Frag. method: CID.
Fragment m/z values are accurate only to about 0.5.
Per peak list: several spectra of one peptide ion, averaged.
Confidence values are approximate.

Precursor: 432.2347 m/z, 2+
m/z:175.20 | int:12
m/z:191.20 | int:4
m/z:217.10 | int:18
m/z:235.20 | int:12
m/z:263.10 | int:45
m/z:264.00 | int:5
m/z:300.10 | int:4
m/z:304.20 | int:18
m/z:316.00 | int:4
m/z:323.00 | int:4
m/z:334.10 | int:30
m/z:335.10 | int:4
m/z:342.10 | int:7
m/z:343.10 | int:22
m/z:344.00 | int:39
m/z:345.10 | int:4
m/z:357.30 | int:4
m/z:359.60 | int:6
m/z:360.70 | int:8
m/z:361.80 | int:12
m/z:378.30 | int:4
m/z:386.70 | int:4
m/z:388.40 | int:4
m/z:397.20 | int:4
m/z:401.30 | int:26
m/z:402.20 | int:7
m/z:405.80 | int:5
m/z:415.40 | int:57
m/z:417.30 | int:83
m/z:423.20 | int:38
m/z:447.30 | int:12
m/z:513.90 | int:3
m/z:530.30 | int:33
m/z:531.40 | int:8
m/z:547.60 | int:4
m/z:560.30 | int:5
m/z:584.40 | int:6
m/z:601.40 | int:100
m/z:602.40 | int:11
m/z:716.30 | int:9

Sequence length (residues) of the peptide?
7 amino acid residues.

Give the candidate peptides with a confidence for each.
FDAILER
Match confidence: secure, 99%

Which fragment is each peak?
175.20,y1
304.20,y2
417.30,y3
530.30,y4
601.40,y5
716.30,y6
263.10,b2
334.10,b3
447.30,b4
560.30,b5
584.40,y5-NH3
235.20,a2
423.20,precursor-H2O²⁺
531.40,y4+i
602.40,y5+i

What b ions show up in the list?
b2, b3, b4 and b5.

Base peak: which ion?
Peak at m/z 601.40, assigned y5: the last 5 residues (AILER), charge 1+.

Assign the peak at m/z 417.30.
Ion y3 is the peak at m/z 417.30: the last 3 residues (LER), charge 1+.

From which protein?
E3 ubiquitin-protein ligase ptr1 (ptr1, O13834), residues 66 to 72.